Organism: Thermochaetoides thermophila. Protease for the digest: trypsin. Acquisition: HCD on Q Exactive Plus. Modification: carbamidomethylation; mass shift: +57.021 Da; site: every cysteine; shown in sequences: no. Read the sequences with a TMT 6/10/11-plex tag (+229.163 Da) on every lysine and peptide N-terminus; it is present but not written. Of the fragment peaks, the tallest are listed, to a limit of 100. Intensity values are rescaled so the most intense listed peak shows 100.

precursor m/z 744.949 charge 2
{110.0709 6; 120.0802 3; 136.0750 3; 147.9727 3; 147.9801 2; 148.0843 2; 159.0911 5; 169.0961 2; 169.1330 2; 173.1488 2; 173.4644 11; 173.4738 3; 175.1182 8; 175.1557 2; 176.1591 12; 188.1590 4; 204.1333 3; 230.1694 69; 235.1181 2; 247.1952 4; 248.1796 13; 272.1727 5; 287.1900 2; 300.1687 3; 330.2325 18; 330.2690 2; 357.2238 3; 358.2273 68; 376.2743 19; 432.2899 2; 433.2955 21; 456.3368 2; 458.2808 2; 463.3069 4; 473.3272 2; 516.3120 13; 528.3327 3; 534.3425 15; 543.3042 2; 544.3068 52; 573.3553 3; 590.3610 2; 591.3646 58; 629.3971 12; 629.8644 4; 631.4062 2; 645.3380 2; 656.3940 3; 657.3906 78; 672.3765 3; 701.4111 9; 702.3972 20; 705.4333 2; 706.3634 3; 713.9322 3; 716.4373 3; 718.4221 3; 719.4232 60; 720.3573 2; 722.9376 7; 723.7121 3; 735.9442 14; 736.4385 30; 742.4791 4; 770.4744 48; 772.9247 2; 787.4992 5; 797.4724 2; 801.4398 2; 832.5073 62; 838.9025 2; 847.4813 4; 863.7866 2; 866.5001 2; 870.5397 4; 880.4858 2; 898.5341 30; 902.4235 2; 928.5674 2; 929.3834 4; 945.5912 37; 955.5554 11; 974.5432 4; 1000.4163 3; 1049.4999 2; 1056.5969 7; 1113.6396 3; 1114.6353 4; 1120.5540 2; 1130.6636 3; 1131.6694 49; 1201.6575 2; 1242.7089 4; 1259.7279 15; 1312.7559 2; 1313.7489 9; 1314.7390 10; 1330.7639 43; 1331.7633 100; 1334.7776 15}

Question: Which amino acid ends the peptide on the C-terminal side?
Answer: Residue: lysine (K).

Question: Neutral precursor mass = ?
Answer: It is 1487.883 Da, since (m/z − 1.00728) × 2 gives that value.

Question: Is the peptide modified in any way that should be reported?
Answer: No, there is none to report.

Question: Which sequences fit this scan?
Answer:
1. QWLIQGTGK	0.99

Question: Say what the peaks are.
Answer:
ion	m/z
immonium W	159.0911
tag ion	230.1694
internal WL-CO	272.1727
internal WL	300.1687
a1	330.2325
b1	358.2273
y1	376.2743
y2	433.2955
a2	516.3120
y3	534.3425
b2	544.3068
y4-H2O	573.3553
y4	591.3646
a3	629.3971
b3	657.3906
y5-H2O	701.4111
y5-NH3	702.3972
y5	719.4232
prec-H2O++	735.9442
prec-NH3++	736.4385
a4	742.4791
b4	770.4744
y6	832.5073
a5	870.5397
b5	898.5341
y7-NH3	928.5674
y7	945.5912
b6	955.5554
b7	1056.5969
y8-NH3	1114.6353
y8	1131.6694